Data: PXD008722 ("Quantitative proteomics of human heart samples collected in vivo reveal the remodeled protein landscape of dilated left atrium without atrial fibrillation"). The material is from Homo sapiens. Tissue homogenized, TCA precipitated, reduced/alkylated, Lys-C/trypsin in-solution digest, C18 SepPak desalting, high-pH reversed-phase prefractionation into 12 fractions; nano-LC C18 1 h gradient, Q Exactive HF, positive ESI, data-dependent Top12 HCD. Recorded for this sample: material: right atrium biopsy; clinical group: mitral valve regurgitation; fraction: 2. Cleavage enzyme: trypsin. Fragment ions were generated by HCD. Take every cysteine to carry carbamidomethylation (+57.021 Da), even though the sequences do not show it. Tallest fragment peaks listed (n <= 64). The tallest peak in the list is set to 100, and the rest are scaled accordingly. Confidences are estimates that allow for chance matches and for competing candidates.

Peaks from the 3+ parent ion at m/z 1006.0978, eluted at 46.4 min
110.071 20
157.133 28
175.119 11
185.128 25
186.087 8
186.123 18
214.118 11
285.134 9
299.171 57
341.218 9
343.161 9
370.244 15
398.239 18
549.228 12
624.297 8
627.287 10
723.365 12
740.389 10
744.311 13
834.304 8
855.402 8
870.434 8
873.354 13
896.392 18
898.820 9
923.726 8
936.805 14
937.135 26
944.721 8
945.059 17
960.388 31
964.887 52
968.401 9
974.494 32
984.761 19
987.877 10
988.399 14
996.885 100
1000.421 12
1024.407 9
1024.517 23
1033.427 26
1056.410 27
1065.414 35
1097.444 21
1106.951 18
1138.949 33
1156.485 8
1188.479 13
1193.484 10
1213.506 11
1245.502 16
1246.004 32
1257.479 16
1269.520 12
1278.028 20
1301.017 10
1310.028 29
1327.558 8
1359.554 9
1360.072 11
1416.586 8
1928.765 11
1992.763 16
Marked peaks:
- y1, 175.12
- y6, 744.31
- y7, 873.35
- y8, 960.39
- y9, 1097.44
- y9++, 549.23
- y10, 1257.48
- y13++, 834.30
- y14++, 898.82
- y16, 1992.76
- y16++, 996.89
- y17++, 1065.41
- y18++, 1138.95
- y19++, 1188.48
- y20++, 1245.50
- y21++, 1310.03
- y22++, 1359.55
- y23++, 1416.59
- y23+++, 944.72
- y24+++, 968.40
- b2, 185.13
- b3, 299.17
- b4, 398.24
- b7, 740.39
- b9, 1024.52
- y8-CH4SO, 896.39
- y10-CH4SO, 1193.48
- y16-CH4SO, 1928.77
- y16-CH4SO++, 964.89
- y16-H2O++, 987.88
- y17-H2O++, 1056.41
- y18-CH4SO++, 1106.95
- y19-CH4SO++, 1156.49
- y20-CH4SO++, 1213.51
- y21-CH4SO++, 1278.03
- y21-H2O++, 1301.02
- y22-CH4SO++, 1327.56
- b6-NH3, 624.30
- b7-NH3, 723.37
- b8-NH3, 870.43
- a2, 157.13
- a4, 370.24
- precursor-CH4SO+++, 984.76
- precursor-NH3+++, 1000.42
- internal AN, 186.09
- internal NV-CO, 186.12
- internal NV, 214.12
- internal FH, 285.13
- internal NVE, 343.16
- immonium H, 110.07
- y23+++ isotope, 945.06
- y20++ isotope, 1246.00
First choice: LANVENVFHPVECSYCHSESMM[Oxidation]GFR
Probability correct: 55%
Alternative assignments: LANVENVFHPVECSYCHSESM[Oxidation]MGFR - 40%
Source protein: Dystrobrevin alpha (DTNA, Q9Y4J8)
Taxon: Homo sapiens
Measured neutral mass: 3015.272 Da